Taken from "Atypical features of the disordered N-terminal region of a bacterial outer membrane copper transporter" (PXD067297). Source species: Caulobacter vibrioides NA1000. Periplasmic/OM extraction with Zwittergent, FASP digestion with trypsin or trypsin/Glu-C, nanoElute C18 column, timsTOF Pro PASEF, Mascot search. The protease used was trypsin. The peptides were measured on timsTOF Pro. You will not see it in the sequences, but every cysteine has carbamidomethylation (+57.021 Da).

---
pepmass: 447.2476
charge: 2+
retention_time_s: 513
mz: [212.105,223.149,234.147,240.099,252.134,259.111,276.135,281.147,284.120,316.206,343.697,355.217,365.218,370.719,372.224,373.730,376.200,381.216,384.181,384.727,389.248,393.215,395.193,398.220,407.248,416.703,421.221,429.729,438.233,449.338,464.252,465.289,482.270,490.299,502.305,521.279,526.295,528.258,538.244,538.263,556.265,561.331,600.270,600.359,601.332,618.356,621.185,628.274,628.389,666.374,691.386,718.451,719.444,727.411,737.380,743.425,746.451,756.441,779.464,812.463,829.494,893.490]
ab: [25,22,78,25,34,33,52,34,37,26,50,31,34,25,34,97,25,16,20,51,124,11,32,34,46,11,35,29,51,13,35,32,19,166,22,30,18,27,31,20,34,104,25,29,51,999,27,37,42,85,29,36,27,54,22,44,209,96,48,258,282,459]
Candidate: M(ox)KGATLTR (confidence 0.99)
PTMs: oxidation on M1; Formula: C36H68N12O12S; Calculated mass: 892.4800 Da; Explained intensity: 53%; Bond coverage: 5 of 7; Organism: Caulobacter vibrioides; Stretches of unproven order: L6-R8
What each peak is: 259.111 b2-NH3; 276.135 b2; 365.218 y7-NH3++; 372.224 y3-NH3; 373.730 y7++; 389.248 y3; 438.233 prec-H2O++; 490.299 y4; 561.331 y5; 601.332 y6-NH3; 618.356 y6; 746.451 y7; 893.490 prec